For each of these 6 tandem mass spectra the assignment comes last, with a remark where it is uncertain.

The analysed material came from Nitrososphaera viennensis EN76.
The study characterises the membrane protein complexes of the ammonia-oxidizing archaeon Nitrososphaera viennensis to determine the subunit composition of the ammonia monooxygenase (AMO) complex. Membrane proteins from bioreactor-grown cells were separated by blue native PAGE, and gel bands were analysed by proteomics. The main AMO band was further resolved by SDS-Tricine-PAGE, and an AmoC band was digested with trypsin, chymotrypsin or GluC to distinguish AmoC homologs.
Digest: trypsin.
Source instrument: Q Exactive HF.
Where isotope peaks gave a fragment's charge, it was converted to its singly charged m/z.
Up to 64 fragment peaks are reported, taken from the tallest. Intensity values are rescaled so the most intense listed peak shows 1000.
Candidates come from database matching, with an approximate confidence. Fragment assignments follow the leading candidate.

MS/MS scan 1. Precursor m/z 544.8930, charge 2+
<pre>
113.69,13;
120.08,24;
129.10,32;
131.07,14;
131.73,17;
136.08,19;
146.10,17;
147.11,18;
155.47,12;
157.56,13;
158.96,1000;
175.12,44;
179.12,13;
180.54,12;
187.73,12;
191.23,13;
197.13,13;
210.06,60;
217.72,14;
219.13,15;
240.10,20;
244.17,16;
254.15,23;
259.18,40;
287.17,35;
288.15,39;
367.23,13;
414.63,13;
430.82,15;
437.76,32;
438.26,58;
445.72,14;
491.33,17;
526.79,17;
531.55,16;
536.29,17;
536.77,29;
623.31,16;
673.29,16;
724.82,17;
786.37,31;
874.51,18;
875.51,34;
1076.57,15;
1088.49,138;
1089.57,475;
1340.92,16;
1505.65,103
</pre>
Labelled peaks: none made
Suggested sequence: no peptide assigned

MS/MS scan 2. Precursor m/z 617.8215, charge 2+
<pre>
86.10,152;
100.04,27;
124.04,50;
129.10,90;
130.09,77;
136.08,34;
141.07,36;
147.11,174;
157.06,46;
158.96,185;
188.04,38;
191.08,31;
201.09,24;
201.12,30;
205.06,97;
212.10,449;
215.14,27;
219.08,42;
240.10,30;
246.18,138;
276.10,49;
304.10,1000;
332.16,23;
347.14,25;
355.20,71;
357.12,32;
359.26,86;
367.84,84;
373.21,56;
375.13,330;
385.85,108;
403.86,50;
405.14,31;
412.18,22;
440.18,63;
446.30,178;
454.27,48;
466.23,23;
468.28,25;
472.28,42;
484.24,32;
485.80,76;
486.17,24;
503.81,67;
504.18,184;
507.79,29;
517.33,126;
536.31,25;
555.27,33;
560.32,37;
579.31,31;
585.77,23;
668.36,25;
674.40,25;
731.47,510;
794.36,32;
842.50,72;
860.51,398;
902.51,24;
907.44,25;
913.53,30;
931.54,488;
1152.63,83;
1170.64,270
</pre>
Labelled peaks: none made
Suggested sequence: no peptide assigned

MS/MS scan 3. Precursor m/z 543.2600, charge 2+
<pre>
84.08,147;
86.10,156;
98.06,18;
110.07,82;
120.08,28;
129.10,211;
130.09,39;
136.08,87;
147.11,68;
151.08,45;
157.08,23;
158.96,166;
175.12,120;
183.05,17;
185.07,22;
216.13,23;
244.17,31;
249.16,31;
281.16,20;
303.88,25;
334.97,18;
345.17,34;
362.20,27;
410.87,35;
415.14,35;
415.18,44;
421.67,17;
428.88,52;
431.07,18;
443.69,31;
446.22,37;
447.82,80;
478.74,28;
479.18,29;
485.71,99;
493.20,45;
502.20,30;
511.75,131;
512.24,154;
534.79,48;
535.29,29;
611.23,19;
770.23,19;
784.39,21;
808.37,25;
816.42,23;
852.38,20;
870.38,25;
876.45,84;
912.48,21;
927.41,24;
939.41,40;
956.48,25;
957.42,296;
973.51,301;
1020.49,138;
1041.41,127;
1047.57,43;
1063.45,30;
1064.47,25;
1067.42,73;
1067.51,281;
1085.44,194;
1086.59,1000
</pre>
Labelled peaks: none made
Suggested sequence: unassigned

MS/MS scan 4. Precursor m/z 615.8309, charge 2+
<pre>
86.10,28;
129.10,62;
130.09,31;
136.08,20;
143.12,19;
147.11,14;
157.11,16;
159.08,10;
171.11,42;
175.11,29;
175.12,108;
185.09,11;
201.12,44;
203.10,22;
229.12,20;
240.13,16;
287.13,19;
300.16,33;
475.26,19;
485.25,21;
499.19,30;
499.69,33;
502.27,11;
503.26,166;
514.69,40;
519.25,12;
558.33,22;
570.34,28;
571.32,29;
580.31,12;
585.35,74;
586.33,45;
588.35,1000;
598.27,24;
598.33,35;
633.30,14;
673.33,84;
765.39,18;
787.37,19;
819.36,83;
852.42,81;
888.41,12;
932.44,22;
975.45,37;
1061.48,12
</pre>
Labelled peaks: none made
Suggested sequence: unknown

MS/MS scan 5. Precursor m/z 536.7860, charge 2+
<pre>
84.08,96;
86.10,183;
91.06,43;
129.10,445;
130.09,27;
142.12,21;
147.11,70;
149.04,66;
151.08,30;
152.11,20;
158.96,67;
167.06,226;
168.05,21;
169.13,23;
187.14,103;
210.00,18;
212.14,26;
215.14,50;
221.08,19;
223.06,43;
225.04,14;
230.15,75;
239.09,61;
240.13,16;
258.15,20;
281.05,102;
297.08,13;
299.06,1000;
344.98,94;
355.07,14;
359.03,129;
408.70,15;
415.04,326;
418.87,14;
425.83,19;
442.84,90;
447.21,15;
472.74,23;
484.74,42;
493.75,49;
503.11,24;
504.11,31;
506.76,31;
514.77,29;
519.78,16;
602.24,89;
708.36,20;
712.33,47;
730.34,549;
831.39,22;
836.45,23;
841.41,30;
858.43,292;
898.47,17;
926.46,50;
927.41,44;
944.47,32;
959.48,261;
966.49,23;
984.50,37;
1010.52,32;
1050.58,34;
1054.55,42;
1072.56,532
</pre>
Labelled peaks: none made
Suggested sequence: no peptide assigned

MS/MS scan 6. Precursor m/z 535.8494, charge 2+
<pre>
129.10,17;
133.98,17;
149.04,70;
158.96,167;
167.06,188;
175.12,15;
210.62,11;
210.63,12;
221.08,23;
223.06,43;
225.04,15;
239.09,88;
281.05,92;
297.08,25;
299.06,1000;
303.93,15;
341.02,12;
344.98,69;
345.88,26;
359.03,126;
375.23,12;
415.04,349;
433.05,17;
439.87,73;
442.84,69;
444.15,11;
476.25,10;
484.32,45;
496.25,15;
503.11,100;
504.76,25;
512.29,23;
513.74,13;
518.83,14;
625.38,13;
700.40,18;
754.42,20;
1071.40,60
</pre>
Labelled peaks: none made
Suggested sequence: no peptide assigned